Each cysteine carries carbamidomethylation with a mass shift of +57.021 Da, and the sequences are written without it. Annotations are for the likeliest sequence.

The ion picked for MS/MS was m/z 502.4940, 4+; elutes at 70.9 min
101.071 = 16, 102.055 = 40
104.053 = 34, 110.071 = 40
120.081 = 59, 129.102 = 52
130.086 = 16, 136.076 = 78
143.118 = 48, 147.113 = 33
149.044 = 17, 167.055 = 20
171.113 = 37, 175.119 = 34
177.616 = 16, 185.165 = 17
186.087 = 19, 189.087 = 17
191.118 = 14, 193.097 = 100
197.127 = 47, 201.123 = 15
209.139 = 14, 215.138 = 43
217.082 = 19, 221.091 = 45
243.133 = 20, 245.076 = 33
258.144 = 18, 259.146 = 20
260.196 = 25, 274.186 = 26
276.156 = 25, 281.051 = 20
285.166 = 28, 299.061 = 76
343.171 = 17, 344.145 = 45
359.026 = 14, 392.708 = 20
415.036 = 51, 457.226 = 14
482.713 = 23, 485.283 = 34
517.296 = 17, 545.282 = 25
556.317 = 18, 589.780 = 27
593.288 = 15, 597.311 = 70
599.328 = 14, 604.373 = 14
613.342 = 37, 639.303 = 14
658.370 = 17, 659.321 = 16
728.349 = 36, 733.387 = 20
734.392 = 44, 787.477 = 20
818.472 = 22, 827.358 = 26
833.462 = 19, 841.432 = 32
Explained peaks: 102.06 = imm(E) | 104.05 = imm(M) | 110.07 = imm(H) | 120.08 = imm(F) | 129.10 = y1-H2O | 130.09 = y1-NH3 | 136.08 = imm(Y) | 147.11 = y1 | 258.14 = y2-H2O | 276.16 = y2 | 285.17 = b3 | 482.71 = y8²⁺ | 545.28 = b5 | 589.78 = y10²⁺ | 659.32 = b6 | 827.36 = y7
First choice: GRAPYNAVLTHGFTMDEK [probable]
Mods: none
Elemental formula: C88H135N25O27S
Monoisotopic mass: 2005.9680 Da
Precursor mass error: -10.5 ppm
Share of listed intensity explained: 28%
Cleavages seen: 8 of 17
Neutral mass: 2005.947 Da
Order taken from the database: G1-A3, P4-Y5, A7-V8, L9-T10, G12-D16

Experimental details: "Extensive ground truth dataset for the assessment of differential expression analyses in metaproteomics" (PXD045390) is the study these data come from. Peptides were generated by digestion with trypsin. Instrument and fragmentation method: Orbitrap Exploris 480, HCD.